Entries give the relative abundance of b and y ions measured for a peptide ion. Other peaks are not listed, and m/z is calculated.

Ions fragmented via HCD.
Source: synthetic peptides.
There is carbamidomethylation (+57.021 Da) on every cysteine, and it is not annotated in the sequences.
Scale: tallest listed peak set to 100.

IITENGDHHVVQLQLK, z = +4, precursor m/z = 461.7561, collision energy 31
147.113 (55) = y1;
227.175 (27) = b2;
260.197 (40) = y2;
388.255 (20) = y3;
482.801 (23) = y8^2;
501.340 (29) = y4;
509.241 (17) = b9^2;
539.950 (15) = y14^3;
551.330 (39) = y9^2;
629.398 (33) = y5;
637.354 (28) = y11^2;
694.376 (100) = y12^2;
728.466 (35) = y6;
758.897 (35) = y13^2;
809.421 (49) = y14^2;
827.535 (28) = y7;
964.594 (21) = y8

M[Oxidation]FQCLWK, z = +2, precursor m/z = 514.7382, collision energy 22
147.113 (78) = y1;
295.111 (34) = b2;
333.192 (69) = y2;
367.686 (2) = y5^2;
423.170 (29) = b3;
441.221 (1) = y6^2;
446.276 (16) = y3;
583.200 (10) = b4;
606.307 (52) = y4;
696.284 (23) = b5;
734.365 (100) = y5;
881.434 (29) = y6;
882.364 (33) = b6

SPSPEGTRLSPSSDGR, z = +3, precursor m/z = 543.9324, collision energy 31
175.119 (6) = y1;
185.092 (29) = b2;
232.140 (19) = y2;
261.119 (2) = y5^2;
272.124 (12) = b3;
309.646 (4) = y6^2;
506.757 (3) = b10^2;
521.231 (2) = y5;
566.789 (19) = y11^2;
631.310 (16) = y12^2;
679.837 (100) = y13^2;
699.828 (2) = b14^2;
723.353 (67) = y14^2;
728.339 (3) = b15^2;
771.879 (4) = y15^2

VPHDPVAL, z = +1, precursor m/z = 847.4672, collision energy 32
197.128 (29) = b2;
334.187 (29) = b3;
399.260 (38) = y4;
449.214 (100) = b4;
514.287 (8) = y5;
546.267 (11) = b5;
645.336 (15) = b6;
651.346 (44) = y6;
716.373 (10) = b7;
748.399 (23) = y7

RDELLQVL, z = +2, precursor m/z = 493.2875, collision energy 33
132.102 (19) = y1;
231.170 (20) = y2;
257.635 (1) = b4^2;
272.135 (2) = b2;
314.177 (7) = b5^2;
359.229 (1) = y3;
378.206 (1) = b6^2;
401.178 (10) = b3;
427.740 (1) = b7^2;
514.262 (62) = b4;
627.346 (67) = b5;
755.405 (100) = b6;
854.473 (10) = b7

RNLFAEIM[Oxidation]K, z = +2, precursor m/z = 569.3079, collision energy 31
147.113 (22) = y1;
266.156 (1) = b4^2;
271.151 (1) = b2;
294.148 (31) = y2;
301.674 (2) = b5^2;
366.195 (7) = b6^2;
384.235 (3) = b3;
407.232 (11) = y3;
422.737 (3) = b7^2;
496.255 (3) = b8^2;
531.304 (10) = b4;
536.275 (2) = y4;
602.341 (16) = b5;
607.312 (2) = y5;
731.383 (100) = b6;
754.380 (1) = y6;
844.468 (55) = b7;
867.464 (1) = y7;
981.507 (1) = y8;
991.503 (13) = b8

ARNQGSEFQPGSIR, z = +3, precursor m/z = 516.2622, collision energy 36
175.119 (10) = y1;
228.146 (1) = b2;
264.138 (1) = b5^2;
265.158 (12) = y5^2;
288.203 (2) = y2;
307.654 (1) = b6^2;
342.188 (2) = b3;
372.175 (1) = b7^2;
375.235 (3) = y3;
432.257 (16) = y4;
470.247 (4) = b4;
527.268 (7) = b5;
529.309 (100) = y5;
614.300 (9) = b6;
657.368 (6) = y6;
743.343 (51) = b7;
804.436 (4) = y7;
890.411 (10) = b8;
933.479 (1) = y8;
1018.470 (3) = b9;
1020.511 (1) = y9

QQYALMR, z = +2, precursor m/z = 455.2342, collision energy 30
175.119 (23) = y1;
257.124 (4) = b2;
306.159 (33) = y2;
327.176 (3) = y5^2;
419.243 (44) = y3;
420.188 (1) = b3;
490.281 (59) = y4;
653.344 (100) = y5;
781.403 (8) = y6

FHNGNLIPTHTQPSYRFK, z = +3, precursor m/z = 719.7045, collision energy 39
147.113 (35) = y1;
285.135 (100) = b2;
570.242 (7) = b5;
582.301 (8) = y9^2;
681.352 (10) = y11^2;
683.326 (20) = b6;
796.410 (15) = b7;
797.430 (67) = y6;
925.489 (20) = y7;
1026.537 (40) = y8;
1163.596 (9) = y9;
1264.643 (13) = y10;
1361.696 (49) = y11

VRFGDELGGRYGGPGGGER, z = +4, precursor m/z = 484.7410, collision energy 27
175.119 (1) = y1;
181.095 (1) = y3^2;
209.606 (1) = y4^2;
256.177 (2) = b2;
286.643 (6) = y6^2;
288.150 (1) = b5^2;
304.162 (1) = y2;
315.154 (1) = y7^2;
343.664 (1) = y8^2;
352.672 (3) = b6^2;
361.183 (1) = y3;
373.848 (1) = y12^3;
403.245 (1) = b3;
409.214 (1) = b7^2;
411.543 (2) = y13^3;
418.204 (3) = y4;
460.267 (1) = b4;
475.226 (10) = y5;
503.247 (1) = y10^2;
531.757 (8) = y11^2;
544.286 (1) = b10^2;
560.268 (100) = y12^2;
572.279 (1) = y6;
575.294 (9) = b5;
612.963 (1) = y18^3;
616.810 (12) = y13^2;
629.300 (1) = y7;
654.328 (1) = b12^2;
681.331 (1) = y14^2;
682.839 (16) = b13^2;
686.322 (1) = y8;
704.336 (31) = b6;
738.845 (1) = y15^2;
759.876 (1) = b15^2;
767.356 (1) = y16^2;
817.420 (1) = b7;
849.385 (1) = y9